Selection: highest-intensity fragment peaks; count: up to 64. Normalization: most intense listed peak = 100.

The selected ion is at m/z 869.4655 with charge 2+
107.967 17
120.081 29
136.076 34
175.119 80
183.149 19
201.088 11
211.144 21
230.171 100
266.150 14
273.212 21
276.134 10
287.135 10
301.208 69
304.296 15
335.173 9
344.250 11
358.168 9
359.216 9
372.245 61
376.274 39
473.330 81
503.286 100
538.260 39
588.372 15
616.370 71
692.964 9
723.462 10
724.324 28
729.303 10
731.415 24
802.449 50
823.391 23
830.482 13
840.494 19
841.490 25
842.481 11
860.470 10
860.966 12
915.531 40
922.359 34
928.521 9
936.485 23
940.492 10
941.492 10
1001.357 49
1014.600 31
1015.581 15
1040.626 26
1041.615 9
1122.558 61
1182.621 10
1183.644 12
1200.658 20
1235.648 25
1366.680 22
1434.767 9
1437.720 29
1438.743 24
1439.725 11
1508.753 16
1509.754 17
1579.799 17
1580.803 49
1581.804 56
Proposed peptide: (+229.16)-AAMIWIVGEYAER
Probability correct: 0.99
Calculated monoisotopic mass: 1736.9123 Da
Precursor mass error: +2.4 ppm
Matched intensity: 56%
Cleavages seen: 10 of 12
Precursor neutral mass: 1736.916 Da
Fragment ions:
107.967 17 unknown
120.081 29 unknown
136.076 34 imm Y
175.119 80 y1
183.149 19 unknown
201.088 11 int(AE)
211.144 21 unknown
230.171 100 whole tag
266.150 14 unknown
273.212 21 a1
276.134 10 unknown
287.135 10 y2-NH3
301.208 69 b1
304.296 15 unknown
335.173 9 unknown
344.250 11 a2
358.168 9 y3-NH3
359.216 9 unknown
372.245 61 b2
376.274 39 unknown
473.330 81 unknown
503.286 100 b3
538.260 39 y4
588.372 15 a4
616.370 71 b4
692.964 9 unknown
723.462 10 unknown
724.324 28 y6
729.303 10 unknown
731.415 24 unknown
802.449 50 b5
823.391 23 y7
830.482 13 unknown
840.494 19 unknown
841.490 25 unknown
842.481 11 unknown
860.470 10 unknown
860.966 12 unknown
915.531 40 b6
922.359 34 unknown
928.521 9 unknown
936.485 23 y8
940.492 10 unknown
941.492 10 unknown
1001.357 49 unknown
1014.600 31 b7
1015.581 15 unknown
1040.626 26 unknown
1041.615 9 unknown
1122.558 61 y9
1182.621 10 unknown
1183.644 12 unknown
1200.658 20 b9
1235.648 25 y10
1366.680 22 y11
1434.767 9 b11
1437.720 29 y12
1438.743 24 unknown
1439.725 11 unknown
1508.753 16 unknown
1509.754 17 unknown
1579.799 17 unknown
1580.803 49 unknown
1581.804 56 unknown

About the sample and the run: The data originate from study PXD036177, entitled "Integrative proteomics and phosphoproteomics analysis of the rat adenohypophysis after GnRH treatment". Sample species: Rattus norvegicus. The study asks how gonadotropin-releasing hormone (GnRH) stimulation changes protein abundance and protein phosphorylation in the rat adenohypophysis, in relation to FSH synthesis and secretion. Male rats received a GnRH analog (gonadorelin) or served as negative controls, three pooled replicates per group. Samples were TMT-labelled, combined, fractionated by high-pH HPLC and analysed for the proteome and an IMAC-enriched phosphoproteome. Sample details: material: adenohypophysis; multiplexed conditions: negative control and GnRH (gonadorelin) treated. Cleaved with trypsin. Mass spectrometer: Q Exactive HF. Fragmentation method: HCD.